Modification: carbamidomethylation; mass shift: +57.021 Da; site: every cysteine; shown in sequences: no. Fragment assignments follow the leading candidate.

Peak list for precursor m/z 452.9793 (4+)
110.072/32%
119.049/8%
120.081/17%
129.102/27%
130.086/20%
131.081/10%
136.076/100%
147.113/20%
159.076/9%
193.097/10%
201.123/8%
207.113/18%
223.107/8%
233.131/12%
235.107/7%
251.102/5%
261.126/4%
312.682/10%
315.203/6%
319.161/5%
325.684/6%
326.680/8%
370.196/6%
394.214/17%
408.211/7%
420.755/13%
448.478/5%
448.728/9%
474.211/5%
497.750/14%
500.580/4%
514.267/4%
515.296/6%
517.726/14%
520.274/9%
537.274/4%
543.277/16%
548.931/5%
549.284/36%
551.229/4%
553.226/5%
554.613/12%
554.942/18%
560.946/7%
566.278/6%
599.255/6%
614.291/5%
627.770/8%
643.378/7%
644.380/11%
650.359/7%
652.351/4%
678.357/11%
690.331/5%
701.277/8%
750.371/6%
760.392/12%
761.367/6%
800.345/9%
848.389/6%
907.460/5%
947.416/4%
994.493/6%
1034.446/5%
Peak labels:
ion	m/z
y1 +K	147.113
y3 +GD	319.161
y7	760.392
y8 +F	907.460
y9 +S	994.493
y9(2+)	497.750
y10(2+) +H	566.278
y14(3+)	520.274
y15(3+) +S	549.284
b2 +YS	251.102
b6	678.357
b7(2+) +H	408.211
b15(3+)	554.942
y1-18	129.102
y1-17	130.086
a2	223.107
a6	650.359
precursor-18(4+)	448.478
precursor-17(4+)	448.728
SF-28 internal	207.113
SF internal	235.107
H immonium	110.072
F immonium	120.081
Y immonium	136.076
Top hit: YSSRALHSFGIRDGDK 99%
Calculated monoisotopic mass: 1807.8965 Da; Error: -4.7 ppm; Matched intensity: 57%; Bond coverage: 8 of 15; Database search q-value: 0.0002

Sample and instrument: Sample from Homo sapiens. Sample details: material: brain; extract: sarkosyl-insoluble fraction; clinical group: Parkinson's disease; method: label-free LC-MS/MS, Q Exactive Plus. Proteins were proteolysed with trypsin. Note that fragmentation was by HCD.